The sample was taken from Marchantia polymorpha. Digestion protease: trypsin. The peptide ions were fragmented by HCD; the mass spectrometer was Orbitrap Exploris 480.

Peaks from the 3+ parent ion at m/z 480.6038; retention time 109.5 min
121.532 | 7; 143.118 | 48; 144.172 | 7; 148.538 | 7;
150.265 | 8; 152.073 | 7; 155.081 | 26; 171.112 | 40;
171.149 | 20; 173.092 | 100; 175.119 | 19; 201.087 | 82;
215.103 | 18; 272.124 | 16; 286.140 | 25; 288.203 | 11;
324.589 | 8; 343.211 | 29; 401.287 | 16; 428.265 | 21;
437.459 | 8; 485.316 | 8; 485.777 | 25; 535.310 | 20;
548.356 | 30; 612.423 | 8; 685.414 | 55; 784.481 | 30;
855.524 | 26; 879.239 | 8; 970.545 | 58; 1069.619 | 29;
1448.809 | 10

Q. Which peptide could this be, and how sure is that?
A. AEAVVDAVHFILR (confidence 0.99)

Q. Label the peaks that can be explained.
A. 175.119: y(1) | 288.203: y(2) | 401.287: y(3) | 548.356: y(4) | 685.414: y(5) | 343.211: y(5)++ | 784.481: y(6) | 855.524: y(7) | 428.265: y(7)++ | 970.545: y(8) | 485.777: y(8)++ | 1069.619: y(9) | 535.310: y(9)++ | 201.087: b(2) | 272.124: b(3) | 173.092: a(2) | 143.118: int AV-CO | 171.112: int AV | 215.103: int VD | 286.140: int VDA

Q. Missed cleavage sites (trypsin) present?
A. Zero.

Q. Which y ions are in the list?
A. y1, y2, y3, y4, y5, y6, y7, y8 and y9.

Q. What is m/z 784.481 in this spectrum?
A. The peak at m/z 784.481 comes from y(6), that is, the last 6 residues (VHFILR), charge 1+.

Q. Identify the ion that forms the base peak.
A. The ion a(2) accounts for m/z 173.092: the first 2 residues (AE), charge 1+, minus CO.